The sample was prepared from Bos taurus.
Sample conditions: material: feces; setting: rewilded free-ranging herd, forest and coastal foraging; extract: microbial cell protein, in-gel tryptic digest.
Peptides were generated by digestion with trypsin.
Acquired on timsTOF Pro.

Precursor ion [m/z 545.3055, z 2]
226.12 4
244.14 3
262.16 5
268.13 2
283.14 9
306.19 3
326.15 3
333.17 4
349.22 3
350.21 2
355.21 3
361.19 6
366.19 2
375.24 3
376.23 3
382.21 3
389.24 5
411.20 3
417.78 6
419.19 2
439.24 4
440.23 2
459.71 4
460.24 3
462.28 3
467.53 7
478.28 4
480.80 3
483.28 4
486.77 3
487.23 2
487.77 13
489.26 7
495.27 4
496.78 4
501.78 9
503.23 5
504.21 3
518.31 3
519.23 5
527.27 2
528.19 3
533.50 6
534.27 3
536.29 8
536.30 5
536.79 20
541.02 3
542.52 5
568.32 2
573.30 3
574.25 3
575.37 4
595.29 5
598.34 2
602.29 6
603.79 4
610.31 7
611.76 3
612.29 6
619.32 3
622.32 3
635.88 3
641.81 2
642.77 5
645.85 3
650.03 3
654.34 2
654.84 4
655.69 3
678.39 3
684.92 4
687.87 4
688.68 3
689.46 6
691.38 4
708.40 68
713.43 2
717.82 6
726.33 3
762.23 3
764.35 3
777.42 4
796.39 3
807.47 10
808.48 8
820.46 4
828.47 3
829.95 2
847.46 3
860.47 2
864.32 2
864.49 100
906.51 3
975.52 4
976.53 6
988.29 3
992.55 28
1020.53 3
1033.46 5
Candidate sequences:
  PQGVYGIISR: 99%
Elemental formula: C49H80N14O14
Calculated mass: 1088.5978 Da
Matched intensity: 49%
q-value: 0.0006
Source protein: Complement component 5 (C5, A0A0F6QMJ3)
Position in protein: 946-955
Protein's organism: Bos taurus
Observed mass: 1088.596 Da
Termini: one end was not made by the enzyme
Residues whose order the peaks leave open: Y5-G6, S9-R10
Peak labels: 226.12 b2, 262.16 y2, 283.14 b3, 375.24 y3, 382.21 b4, 487.77 y9-H2O(2+), 496.78 y9(2+), 527.27 b5-H2O, 536.30 p-H2O(2+), 536.79 p-NH3(2+), 602.29 b6, 691.38 y6-NH3, 708.40 y6, 807.47 y7, 828.47 b8, 847.46 y8-NH3, 864.49 y8, 975.52 y9-NH3, 992.55 y9